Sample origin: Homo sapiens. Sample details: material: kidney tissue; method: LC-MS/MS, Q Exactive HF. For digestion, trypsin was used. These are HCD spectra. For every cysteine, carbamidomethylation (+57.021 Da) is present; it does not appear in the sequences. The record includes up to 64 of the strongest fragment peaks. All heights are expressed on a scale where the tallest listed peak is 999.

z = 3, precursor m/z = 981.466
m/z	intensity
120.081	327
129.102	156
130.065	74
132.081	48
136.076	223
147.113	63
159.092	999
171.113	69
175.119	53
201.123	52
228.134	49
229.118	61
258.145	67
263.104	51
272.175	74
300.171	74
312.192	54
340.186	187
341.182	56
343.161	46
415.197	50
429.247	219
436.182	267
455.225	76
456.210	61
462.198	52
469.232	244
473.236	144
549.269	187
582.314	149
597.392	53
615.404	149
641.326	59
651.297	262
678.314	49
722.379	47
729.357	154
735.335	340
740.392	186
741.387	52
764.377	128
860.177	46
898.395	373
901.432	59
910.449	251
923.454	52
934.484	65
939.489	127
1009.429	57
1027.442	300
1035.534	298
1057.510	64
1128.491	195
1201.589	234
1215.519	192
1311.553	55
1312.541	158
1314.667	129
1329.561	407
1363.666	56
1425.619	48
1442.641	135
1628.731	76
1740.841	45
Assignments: 147.113 (y1 +K); 436.182 (y3 +CE); 549.269 (y4 +L); 678.314 (y5 +E); 735.335 (y6 +G); 898.395 (y7 +Y); 1027.442 (y8 +E); 1128.491 (y9 +T); 1215.519 (y10 +S); 1329.561 (y11 +N); 1442.641 (y12 +L); 1628.731 (y13 +W); 171.113 (b2 +VA); 258.145 (b3 +S); 473.236 (b5 +TN); 641.326 (b7 +PA); 740.392 (b8 +V); 939.489 (b10 +QA); 1201.589 (b12 +FD); 1314.667 (b13 +I); 129.102 (y1-H2O); 1009.429 (y8-H2O); 1311.553 (y11-H2O); 1312.541 (y11-NH3); 1425.619 (y12-NH3); 341.182 (b4-H2O); 455.225 (b5-H2O); 456.210 (b5-NH3); 722.379 (b8-H2O); 201.123 (int(DI-CO)); 228.134 (int(VQ)); 229.118 (int(DI)); 263.104 (int(FD)); 272.175 (int(IW-CO)); 300.171 (int(IW)); 415.197 (int(DIW)); 462.198 (int(QAFD)); 120.081 (imm(F)); 136.076 (imm(Y)); 159.092 (imm(W))
Best match: VASTNPAVQAFDIWLNSTEYGELCEK
Assignment confidence: 99%
Molecular formula: C130H196N32O44S | Bonds covered: 19 of 25 | Stretches of unproven order: V1-A2, T4-N5, P6-A7, Q9-A10, F11-D12, C24-E25